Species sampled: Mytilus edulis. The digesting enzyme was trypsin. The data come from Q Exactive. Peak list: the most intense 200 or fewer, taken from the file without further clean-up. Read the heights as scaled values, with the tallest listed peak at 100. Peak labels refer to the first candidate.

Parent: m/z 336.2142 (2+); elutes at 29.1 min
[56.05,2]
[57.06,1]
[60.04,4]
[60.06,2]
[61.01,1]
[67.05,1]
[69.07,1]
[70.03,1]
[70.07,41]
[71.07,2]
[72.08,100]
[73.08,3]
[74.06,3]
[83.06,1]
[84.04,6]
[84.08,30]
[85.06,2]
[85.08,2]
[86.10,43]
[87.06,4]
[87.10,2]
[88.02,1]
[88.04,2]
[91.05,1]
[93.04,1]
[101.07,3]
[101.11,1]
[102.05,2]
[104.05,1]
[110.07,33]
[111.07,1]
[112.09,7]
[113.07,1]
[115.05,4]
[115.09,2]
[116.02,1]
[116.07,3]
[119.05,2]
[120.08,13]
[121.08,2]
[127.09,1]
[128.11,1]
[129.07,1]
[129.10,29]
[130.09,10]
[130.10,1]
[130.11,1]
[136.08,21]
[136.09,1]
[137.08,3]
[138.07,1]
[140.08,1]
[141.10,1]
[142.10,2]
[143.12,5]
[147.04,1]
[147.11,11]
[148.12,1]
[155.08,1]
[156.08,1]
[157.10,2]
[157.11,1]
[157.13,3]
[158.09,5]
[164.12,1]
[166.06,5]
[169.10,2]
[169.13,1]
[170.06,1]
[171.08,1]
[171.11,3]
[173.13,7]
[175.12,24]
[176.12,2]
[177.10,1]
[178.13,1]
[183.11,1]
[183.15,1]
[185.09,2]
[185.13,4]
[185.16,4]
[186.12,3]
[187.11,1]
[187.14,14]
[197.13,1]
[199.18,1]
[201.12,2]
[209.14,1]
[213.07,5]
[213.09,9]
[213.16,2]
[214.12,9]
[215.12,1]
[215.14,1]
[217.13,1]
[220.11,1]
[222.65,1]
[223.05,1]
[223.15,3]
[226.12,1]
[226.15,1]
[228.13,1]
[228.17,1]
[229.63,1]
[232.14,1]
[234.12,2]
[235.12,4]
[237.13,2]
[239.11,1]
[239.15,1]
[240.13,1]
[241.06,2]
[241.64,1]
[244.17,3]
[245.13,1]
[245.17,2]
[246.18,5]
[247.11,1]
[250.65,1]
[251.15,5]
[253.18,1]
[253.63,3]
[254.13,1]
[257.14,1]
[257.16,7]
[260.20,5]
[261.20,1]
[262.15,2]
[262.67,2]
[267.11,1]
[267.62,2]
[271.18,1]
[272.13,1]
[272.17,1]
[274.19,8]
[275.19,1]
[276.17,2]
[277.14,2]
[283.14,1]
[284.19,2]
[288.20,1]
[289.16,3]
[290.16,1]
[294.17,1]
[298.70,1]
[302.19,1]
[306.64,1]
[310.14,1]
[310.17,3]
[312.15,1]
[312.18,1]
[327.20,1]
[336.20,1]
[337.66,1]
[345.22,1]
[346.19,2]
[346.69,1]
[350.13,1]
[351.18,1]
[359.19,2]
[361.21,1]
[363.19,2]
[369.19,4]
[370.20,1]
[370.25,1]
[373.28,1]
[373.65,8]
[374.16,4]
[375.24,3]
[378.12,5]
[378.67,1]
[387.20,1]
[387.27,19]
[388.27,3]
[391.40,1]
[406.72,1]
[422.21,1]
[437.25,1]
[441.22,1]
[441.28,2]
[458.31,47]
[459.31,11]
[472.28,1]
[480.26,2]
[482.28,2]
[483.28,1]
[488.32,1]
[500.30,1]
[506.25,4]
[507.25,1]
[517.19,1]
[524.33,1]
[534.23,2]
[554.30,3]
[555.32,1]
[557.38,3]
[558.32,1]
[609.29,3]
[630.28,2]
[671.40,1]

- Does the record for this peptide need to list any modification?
  No, none to report.

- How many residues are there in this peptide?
  Number of residues: 7.

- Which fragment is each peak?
  175.12 = y1; 274.19 = y2; 387.27 = y3; 458.31 = y4; 557.38 = y5; 115.05 = b2; 214.12 = b3; 157.11 = y1-H2O; 158.09 = y1-NH3; 257.16 = y2-NH3; 370.25 = y3-NH3; 441.28 = y4-NH3; 87.06 = a2; 186.12 = a3; 129.10 = internal GV-CO; 143.12 = internal VA-CO; 157.10 = internal GV; 157.13 = internal AL-CO; 171.11 = internal VA; 185.13 = internal AL; 185.16 = internal LV-CO; 213.16 = internal LV; 228.13 = internal GVA; 284.19 = internal VAL; 72.08 = Imm-V; 86.10 = Imm-L/I; 112.09 = Imm-R-NH3; 73.08 = Imm-V isotope; 87.10 = Imm-L/I isotope; 130.11 = internal GV-CO isotope; 176.12 = y1 isotope; 215.12 = b3 isotope; 275.19 = y2 isotope; 388.27 = y3 isotope; 459.31 = y4 isotope

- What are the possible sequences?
  GGVALVR
Match confidence: 0.95
Not ruled out: none